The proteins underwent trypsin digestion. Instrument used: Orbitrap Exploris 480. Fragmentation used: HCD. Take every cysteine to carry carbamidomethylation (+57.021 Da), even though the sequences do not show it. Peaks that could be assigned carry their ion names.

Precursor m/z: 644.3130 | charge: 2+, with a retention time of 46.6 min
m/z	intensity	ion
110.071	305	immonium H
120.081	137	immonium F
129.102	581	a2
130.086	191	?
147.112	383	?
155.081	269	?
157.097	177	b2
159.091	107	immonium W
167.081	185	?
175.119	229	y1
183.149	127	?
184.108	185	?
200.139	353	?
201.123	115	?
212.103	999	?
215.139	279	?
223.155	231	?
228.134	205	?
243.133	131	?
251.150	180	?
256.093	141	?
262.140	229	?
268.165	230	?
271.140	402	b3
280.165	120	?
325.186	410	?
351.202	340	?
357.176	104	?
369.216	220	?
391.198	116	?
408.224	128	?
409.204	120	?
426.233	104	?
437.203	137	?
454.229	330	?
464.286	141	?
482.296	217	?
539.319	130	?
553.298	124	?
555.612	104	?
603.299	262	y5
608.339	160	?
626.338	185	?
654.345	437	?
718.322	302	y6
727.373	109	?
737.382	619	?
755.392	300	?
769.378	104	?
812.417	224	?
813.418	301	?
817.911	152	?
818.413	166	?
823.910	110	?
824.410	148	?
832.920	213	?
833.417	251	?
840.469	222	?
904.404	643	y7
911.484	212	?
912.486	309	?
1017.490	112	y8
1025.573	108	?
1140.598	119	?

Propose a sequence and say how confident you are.
GVNIWDGFSHR
P(correct): 0.99